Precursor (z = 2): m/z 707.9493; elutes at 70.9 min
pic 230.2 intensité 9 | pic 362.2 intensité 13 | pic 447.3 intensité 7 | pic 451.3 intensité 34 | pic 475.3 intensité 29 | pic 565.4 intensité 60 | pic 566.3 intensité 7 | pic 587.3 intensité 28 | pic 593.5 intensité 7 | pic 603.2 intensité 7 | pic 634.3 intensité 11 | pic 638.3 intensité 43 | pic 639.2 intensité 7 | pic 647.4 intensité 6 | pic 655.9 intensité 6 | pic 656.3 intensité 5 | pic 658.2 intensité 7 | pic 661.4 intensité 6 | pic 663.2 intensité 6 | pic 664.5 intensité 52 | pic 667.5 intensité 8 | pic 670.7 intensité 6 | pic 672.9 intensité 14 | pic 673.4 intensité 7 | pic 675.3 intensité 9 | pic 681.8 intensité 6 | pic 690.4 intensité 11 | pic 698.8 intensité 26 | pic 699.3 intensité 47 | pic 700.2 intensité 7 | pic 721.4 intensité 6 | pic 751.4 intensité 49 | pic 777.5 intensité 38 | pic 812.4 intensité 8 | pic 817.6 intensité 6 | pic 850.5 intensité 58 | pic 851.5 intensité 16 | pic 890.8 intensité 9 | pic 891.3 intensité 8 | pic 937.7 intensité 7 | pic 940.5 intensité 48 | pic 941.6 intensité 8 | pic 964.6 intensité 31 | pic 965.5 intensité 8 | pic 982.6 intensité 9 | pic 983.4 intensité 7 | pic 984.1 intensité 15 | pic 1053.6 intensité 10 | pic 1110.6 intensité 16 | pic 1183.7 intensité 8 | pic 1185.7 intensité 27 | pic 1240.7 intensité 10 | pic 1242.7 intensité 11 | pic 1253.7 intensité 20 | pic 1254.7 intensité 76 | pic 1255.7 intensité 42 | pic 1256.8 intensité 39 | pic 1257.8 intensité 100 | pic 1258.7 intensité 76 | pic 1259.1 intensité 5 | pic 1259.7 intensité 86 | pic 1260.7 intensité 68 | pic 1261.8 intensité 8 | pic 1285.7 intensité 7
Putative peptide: (tmtpro)-GLYLVNK(tmtpro)
Reliability: confident
PTMs: a TMTpro tag on the N-terminus and a TMTpro tag on K7
Elemental formula: C54[13C]14H113N11[15N]4O16
Calculated monoisotopic mass: 1413.8841 Da
Error: -0.0 ppm
Explained intensity: 40%
From protein: protein-serine/threonine phosphatase (KY5_5165c, A0A291QFE6)
Position in protein: 602-608
Organism: Streptomyces formicae
Peaks accounted for:
362.2	b1
447.3	a2
451.3	y1
475.3	b2
565.4	y2
566.3	y2 13C
638.3	b3
639.2	b3 13C
647.4	y3-NH3
664.5	y3
699.3	precursor-H2O++
751.4	b4
777.5	y4
850.5	b5
851.5	b5 13C
940.5	y5
941.6	y5 13C
964.6	b6
965.5	b6 13C
1053.6	y6

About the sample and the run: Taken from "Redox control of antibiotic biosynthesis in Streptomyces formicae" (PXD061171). The analysed material came from Streptomyces formicae. Sample conditions: material: whole-cell biomass; medium: SFM agar; time: 5 days growth. Proteins were proteolysed with trypsin. How were the spectra acquired? On Orbitrap Eclipse, using CID. Fragment tolerance: 0.5 m/z.